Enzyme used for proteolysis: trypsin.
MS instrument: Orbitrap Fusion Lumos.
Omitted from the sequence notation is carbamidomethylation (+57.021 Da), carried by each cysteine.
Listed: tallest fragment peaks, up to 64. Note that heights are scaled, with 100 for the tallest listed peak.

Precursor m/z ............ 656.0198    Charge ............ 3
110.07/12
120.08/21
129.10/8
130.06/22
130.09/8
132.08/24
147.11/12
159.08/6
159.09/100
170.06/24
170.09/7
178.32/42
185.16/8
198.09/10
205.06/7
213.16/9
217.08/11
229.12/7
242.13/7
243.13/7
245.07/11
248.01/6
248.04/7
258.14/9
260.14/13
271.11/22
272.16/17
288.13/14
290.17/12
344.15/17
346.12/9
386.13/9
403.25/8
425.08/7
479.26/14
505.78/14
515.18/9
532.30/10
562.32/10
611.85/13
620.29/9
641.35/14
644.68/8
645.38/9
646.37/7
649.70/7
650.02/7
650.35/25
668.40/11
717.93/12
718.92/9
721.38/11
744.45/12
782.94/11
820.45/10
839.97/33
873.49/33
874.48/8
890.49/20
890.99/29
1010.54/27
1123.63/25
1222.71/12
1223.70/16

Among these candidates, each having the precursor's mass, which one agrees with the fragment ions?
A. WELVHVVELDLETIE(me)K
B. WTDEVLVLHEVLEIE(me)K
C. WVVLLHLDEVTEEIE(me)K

Answer: B, WTDEVLVLHEVLEIE(me)K.

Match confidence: 90%
Peak assignments:
imm(H)	110.07
y1-18	129.10
y1-17	130.09
y1	147.11
imm(W)	159.09
int. VL-28	185.16
int. VL	213.16
int. TD	217.08
int. EV	229.12
int. LE	243.13
int. DE	245.07
y4-17^2	258.14
a2	260.14
y2-18	272.16
b2	288.13
y2	290.17
int. DEV	344.15
int. TDE	346.12
y3	403.25
int. VLHE	479.26
y8^2	505.78
y4	532.30
y9^2	562.32
y5	645.38
p-18^3	650.02
p-17^3	650.35
y11^2	668.40
y12^2	717.93
y6	744.45
y14^2	839.97
y7	873.49
y15^2	890.49
y15^2 M+1	890.99
y8	1010.54
y9	1123.63
y10	1222.71
y10 M+1	1223.70